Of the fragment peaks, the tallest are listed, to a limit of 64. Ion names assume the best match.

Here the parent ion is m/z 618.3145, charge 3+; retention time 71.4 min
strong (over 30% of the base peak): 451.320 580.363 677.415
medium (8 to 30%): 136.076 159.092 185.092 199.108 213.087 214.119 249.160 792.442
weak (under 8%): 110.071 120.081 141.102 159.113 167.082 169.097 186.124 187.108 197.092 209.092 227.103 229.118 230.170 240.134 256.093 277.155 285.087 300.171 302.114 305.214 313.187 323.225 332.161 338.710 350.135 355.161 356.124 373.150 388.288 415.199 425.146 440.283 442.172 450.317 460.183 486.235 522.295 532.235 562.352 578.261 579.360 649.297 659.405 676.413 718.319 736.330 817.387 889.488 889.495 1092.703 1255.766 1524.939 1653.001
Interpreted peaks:
451.320	y1 +K[TMTpro]
580.363	y2 +E
677.415	y3 +P
792.442	y4 +D
889.495	y5 +P
277.155	b2 +YL
578.261	b4 +WD
649.297	b5 +A
736.330	b6 +S
562.352	y2-H2O
659.405	y3-H2O
718.319	b6-H2O
817.387	b7-H2O
249.160	a2
159.113	int(SV-CO)
169.097	int(SV-H2O)
185.092	int(PD-CO)
187.108	int(SV)
199.108	int(EP-CO)
209.092	int(EP-H2O)
213.087	int(PD)
227.103	int(EP)
229.118	int(VE)
300.171	int(LW)
302.114	int(WD)
373.150	int(WDA)
415.199	int(LWD)
460.183	int(WDAS)
486.235	int(LWDA)
136.076	imm(Y)
159.092	imm(W)
305.214	intact tag
Call: YLWDASVEPDPEK[TMTpro]
Confidence: almost certain
Other possibilities: none in contention
Modifications: a TMTpro tag on K13 | Molecular formula: C79[13C]7H126N16[15N]2O27 | Mass error: +0.1 ppm | Matched intensity: 81% | Cleavages seen: 9 of 12 | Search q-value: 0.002 | Stretches of unproven order: Y1-L2, W3-D4, V7-E8

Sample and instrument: Sample species: Rattus norvegicus. Conditions of this sample: material: hippocampus; time: young adult (8 weeks old at start); tmt mix: ethanol gavage and water gavage rats; fraction: 13. Digested with trypsin. Spectrometer: Q Exactive HF.